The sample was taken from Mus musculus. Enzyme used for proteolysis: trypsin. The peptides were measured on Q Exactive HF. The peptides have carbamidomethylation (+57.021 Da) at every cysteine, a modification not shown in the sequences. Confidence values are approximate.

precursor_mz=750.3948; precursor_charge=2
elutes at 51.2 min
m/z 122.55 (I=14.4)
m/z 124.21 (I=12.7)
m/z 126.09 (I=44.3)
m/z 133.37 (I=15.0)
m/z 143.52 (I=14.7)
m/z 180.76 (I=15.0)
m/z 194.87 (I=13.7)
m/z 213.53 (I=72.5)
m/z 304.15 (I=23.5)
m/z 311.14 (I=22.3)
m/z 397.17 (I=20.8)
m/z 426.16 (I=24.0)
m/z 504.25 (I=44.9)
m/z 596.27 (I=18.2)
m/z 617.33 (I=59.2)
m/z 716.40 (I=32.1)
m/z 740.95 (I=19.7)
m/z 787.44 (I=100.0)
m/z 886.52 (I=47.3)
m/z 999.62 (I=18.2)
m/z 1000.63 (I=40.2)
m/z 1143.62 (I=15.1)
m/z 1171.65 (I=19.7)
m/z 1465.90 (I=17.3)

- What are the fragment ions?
  y4 = 504.25, y5 = 617.33, y6 = 716.40, y7 = 787.44, y8 = 886.52, y10 = 1171.65, b3-H2O = 311.14, b4-H2O = 426.16, b5-H2O = 596.27, imm K(ac)-NH3 = 126.09

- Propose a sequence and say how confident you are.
  EAQDK[Acetyl]VAVLSQNR, 0.99

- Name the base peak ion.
  The ion observed at m/z 787.44 is y7. It represents the last 7 residues (AVLSQNR), charge 1+.

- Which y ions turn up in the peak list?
  y4, y5, y6, y7, y8 and y10.

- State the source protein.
  Acetyl-CoA acetyltransferase, cytosolic (Acat2, Q8CAY6), residues 176 to 188; number of other genes with the same peptide: 1.